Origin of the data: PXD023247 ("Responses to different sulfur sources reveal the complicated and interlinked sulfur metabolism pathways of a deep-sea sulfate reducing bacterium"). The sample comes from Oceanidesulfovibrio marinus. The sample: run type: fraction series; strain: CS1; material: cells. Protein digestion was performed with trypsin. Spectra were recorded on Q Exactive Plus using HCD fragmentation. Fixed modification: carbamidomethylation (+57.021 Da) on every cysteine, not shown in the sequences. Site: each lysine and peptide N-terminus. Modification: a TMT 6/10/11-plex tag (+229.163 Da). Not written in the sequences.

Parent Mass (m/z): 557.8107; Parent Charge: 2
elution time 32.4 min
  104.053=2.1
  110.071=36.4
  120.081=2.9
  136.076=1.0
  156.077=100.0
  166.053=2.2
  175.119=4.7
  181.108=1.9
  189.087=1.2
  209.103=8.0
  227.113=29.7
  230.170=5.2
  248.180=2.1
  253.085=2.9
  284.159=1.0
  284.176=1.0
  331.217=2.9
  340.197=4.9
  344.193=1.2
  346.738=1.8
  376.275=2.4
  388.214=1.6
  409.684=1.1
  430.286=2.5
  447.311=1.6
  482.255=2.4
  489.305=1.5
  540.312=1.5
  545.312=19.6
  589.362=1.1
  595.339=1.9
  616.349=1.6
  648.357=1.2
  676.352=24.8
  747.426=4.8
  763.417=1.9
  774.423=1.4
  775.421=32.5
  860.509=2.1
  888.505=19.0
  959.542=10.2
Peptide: TVDMVLAH [very high]
PTMs: only the fixed ones | Chemical formula: C46[13C]4H84N11[15N]O14S | Share of listed intensity explained: 87% | Bond coverage: 7 of 7 | Source protein: Periplasmic [NiFe] hydrogenase large subunit (DQK91_07035, A0A6P1ZIP9) | Taxon: Oceanidesulfovibrio marinus | Specificity: one end was not made by the enzyme | Residues whose order the peaks leave open: none
Annotated peaks: 156.077 [y1]; 110.071 [H immonium]; 775.421 [b5]; 227.113 [y2]; 676.352 [b4]; 545.312 [b3]; 888.505 [b6]; 959.542 [b7]; 209.103 [y2-18]; 230.170 [cleaved tag]; 340.197 [y3]; 747.426 [a5]; 331.217 [b1]; 430.286 [b2]; 104.053 [M immonium]; 860.509 [a6]; 648.357 [a4]